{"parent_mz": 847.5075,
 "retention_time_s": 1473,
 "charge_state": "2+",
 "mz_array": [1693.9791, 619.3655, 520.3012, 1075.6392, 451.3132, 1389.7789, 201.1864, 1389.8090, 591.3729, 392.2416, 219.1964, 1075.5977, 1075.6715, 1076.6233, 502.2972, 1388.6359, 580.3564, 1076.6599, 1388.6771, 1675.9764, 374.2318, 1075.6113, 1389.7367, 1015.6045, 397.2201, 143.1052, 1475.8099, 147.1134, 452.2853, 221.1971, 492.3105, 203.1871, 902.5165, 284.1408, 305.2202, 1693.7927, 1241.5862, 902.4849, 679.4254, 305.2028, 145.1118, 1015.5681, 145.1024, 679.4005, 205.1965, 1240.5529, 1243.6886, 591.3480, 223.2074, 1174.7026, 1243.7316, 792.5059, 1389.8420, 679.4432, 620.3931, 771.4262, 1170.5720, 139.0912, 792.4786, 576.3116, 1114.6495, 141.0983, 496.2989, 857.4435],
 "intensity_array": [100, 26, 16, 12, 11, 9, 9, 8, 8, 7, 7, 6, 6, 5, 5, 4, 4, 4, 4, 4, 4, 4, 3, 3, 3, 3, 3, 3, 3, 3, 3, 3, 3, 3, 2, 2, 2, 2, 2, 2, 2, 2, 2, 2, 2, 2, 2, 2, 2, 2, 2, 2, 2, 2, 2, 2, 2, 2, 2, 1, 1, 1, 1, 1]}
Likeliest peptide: [iTRAQ8plex]-SQVPWLVEK[iTRAQ8plex]
Confidence: very strong, 99%
Formula: C65[13C]14H128N18[15N]2O20
Matched intensity: 29%
Bonds covered: 7 of 8
Neutral mass: 1693.000 Da
Order not shown by the fragments: P4-W5
Identified fragments: b3 (619.3655), b2 (520.3012), y6 (1075.6392), y1 (451.3132), a3 (591.3729), b1 (392.2416), y2 (580.3564), internal-PWL (397.2201), a2 (492.3105), y3 (679.4254), b6 (1015.5681), b8 (1243.6886), y7 (1174.7026), y4 (792.5059), b7 (1114.6495)

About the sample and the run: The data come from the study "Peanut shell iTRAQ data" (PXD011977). The analysed material came from Arachis hypogaea. Experimental condition: run type: fraction series; material: shell; extract: high-pH reversed-phase peptide fraction; itraq channels: mixed treatment conditions. Proteins were subjected to digestion with trypsin. Recorded on TripleTOF 5600.